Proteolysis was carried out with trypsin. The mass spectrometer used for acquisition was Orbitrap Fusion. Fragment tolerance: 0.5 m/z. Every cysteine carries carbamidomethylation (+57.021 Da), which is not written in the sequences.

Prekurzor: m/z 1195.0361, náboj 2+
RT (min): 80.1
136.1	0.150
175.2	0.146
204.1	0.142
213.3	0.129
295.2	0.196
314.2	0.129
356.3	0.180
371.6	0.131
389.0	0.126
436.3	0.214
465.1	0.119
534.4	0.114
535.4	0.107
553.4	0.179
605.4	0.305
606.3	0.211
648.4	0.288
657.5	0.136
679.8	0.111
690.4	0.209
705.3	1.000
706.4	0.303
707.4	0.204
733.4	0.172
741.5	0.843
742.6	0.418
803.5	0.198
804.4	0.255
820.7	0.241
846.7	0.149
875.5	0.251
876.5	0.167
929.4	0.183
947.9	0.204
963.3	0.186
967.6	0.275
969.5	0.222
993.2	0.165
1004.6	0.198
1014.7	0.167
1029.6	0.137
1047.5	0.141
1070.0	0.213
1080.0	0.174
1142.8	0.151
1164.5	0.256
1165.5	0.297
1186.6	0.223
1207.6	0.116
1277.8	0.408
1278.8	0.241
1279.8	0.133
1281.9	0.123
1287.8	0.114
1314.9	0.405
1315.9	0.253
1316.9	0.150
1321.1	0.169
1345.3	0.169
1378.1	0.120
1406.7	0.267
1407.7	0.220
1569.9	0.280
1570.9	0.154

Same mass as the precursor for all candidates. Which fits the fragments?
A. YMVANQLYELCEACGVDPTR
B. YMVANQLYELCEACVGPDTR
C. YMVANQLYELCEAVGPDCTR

Final answer: C, YMVANQLYELCEAVGPDCTR.

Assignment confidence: very strong
Peak identities:
mz,ion
175.2,y1+
436.3,y3+
648.4,y5+
705.3,y6+
804.4,y7+
875.5,y8+
1004.6,y9+
1164.5,y10+
1277.8,y11+
1406.7,y12+
1569.9,y13+
963.3,y16++
295.2,b2+
707.4,b6+
534.4,y4-NH3+
690.4,b6-NH3+
803.5,b7-NH3+
1207.6,b10-H2O+
706.4,y6+ isotope
876.5,y8+ isotope
1278.8,y11+ isotope
1407.7,y12+ isotope
1570.9,y13+ isotope